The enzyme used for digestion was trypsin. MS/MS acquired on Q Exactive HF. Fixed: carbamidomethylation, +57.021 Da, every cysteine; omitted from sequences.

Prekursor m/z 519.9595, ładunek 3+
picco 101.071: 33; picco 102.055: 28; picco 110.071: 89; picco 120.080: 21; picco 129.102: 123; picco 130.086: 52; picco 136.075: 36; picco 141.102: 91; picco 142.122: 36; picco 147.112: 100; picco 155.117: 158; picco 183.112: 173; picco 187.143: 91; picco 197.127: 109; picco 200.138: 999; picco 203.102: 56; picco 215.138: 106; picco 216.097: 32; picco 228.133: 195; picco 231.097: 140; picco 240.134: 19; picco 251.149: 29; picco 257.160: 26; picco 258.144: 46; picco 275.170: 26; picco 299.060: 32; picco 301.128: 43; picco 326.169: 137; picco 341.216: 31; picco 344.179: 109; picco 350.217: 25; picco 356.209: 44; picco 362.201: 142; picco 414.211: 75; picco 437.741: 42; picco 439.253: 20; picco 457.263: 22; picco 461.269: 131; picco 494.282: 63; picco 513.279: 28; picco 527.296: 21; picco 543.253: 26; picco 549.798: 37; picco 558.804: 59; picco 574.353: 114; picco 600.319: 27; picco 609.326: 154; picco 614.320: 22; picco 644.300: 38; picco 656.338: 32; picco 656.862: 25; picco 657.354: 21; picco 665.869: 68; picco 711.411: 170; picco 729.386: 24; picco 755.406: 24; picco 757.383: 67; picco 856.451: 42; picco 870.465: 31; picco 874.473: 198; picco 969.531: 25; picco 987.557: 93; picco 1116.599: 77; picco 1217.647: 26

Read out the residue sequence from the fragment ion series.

The precursor has m/z 519.9595 and charge 3+, which gives a neutral mass of 1556.857 Da.

y series, read from the C-terminus, beginning at water plus a proton (19.018):
y1 147.112: +128.094 = K
y2 275.170: +128.058 = Q
y3 362.201: +87.031 = S
y4 461.269: +99.068 = V
y5 574.353: +113.084 = L/I
y6 711.411: +137.058 = H
y7 874.473: +163.062 = Y
y8 987.557: +113.084 = L/I
y9 1116.599: +129.042 = E
y10 1217.647: +101.048 = T
Subtract the last y ion from the whole peptide (MH+): 340.22 = a gap of unknown composition

We read the b series from the N-terminus, starting from a proton (1.007):
b2 228.133: +227.126 = a gap consistent with A + R, or L/I + N, or Q + V
b3 341.216: +113.083 = L/I

These steps get as far as [227.126 Da]LTELYHLVSQK, leaving the gaps open. Leu and Ile weigh the same, so both are written L.

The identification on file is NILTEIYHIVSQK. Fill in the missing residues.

The gap of 227.126 is NI, calculated 227.127.
Calculated mass 1556.856 Da; observed 1556.857 Da.

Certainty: 0.99
Peak labels: 101.071: imm. Q; 102.055: imm. E; 110.071: imm. H; 129.102: y1-H2O; 130.086: y1-NH3; 136.075: imm. Y; 147.112: y1; 187.143: internal LT-CO; 197.127: internal LT-H2O; 200.138: a2; 203.102: internal TE-CO; 215.138: internal LT; 216.097: internal SQ; 228.133: b2; 231.097: internal TE; 251.149: internal HI; 257.160: y2-H2O; 258.144: y2-NH3; 275.170: y2; 301.128: internal YH; 326.169: internal LTE-H2O; 341.216: b3; 344.179: internal LTE; 350.217: internal HIV; 356.209: y6(2+); 362.201: y3; 414.211: internal IYH; 437.741: y7(2+); 457.263: internal ILTE; 461.269: y4; 494.282: y8(2+); 513.279: internal YHIV; 527.296: internal IYHI; 543.253: internal EIYH; 549.798: y9-H2O(2+); 558.804: y9(2+); 574.353: y5; 600.319: y10-H2O(2+); 609.326: y10(2+); 656.862: y11-H2O(2+); 657.354: y11-NH3(2+); 665.869: y11(2+); 711.411: y6; 874.473: y7; 987.557: y8; 1116.599: y9; 1217.647: y10